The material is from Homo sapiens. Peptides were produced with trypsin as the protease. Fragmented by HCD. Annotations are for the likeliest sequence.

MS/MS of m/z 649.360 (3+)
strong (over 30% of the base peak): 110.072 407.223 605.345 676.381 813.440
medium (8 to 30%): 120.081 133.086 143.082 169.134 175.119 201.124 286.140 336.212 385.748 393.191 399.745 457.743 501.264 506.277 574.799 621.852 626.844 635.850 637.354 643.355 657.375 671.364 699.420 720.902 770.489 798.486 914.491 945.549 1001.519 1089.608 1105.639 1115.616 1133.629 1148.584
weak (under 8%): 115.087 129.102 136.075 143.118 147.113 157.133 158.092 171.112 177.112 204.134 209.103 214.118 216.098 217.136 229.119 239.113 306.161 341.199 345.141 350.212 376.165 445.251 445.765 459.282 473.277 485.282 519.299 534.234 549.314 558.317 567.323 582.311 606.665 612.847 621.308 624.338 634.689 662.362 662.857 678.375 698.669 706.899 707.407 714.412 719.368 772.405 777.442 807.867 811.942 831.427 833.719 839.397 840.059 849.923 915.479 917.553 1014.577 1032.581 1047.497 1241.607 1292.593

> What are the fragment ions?
y(1) +R at 175.12; y(2) +M at 306.16; y(3) +S at 393.19; y(4) +I at 506.28; y(5) +V at 605.35; y(6) +A at 676.38; y(7) +H at 813.44; y(7)++ at 407.22; y(8) +T at 914.49; y(8)++ at 457.74; y(9) +S at 1001.52; y(9)++ at 501.26; y(10) +F at 1148.58; y(10)++ at 574.80; y(11)++ +V at 624.34; y(15)++ at 831.43; y(16)+++ +R at 606.67; b(4) at 485.28; b(6) +TL at 699.42; b(6)++ at 350.21; b(7) +V at 798.49; b(7)++ at 399.75; b(8) +F at 945.55; b(8)++ at 473.28; b(9) +S at 1032.58; b(10) +T at 1133.63; b(10)++ at 567.32; b(11)++ +H at 635.85; b(12)++ +A at 671.36; b(13)++ +V at 720.90; b(14)++ +I at 777.44; y(1)-NH3 at 158.09; y(3)-NH3 at 376.17; b(9)-H2O at 1014.58; b(10)-H2O at 1115.62; b(10)-H2O++ at 558.32; b(11)-H2O++ at 626.84; b(12)-H2O++ at 662.36; b(12)-NH3++ at 662.86; b(15)-H2O++ at 811.94; a(7) at 770.49; a(8) at 917.55; a(10) at 1105.64; precursor-H2O+++ at 643.36; internal-AV-CO at 143.12; internal-AV at 171.11; internal-IS at 201.12; internal-HA at 209.10; internal-TH at 239.11; immonium H at 110.07; immonium F at 120.08

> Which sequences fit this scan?
KRAETLVFSTHAVISMR [99%]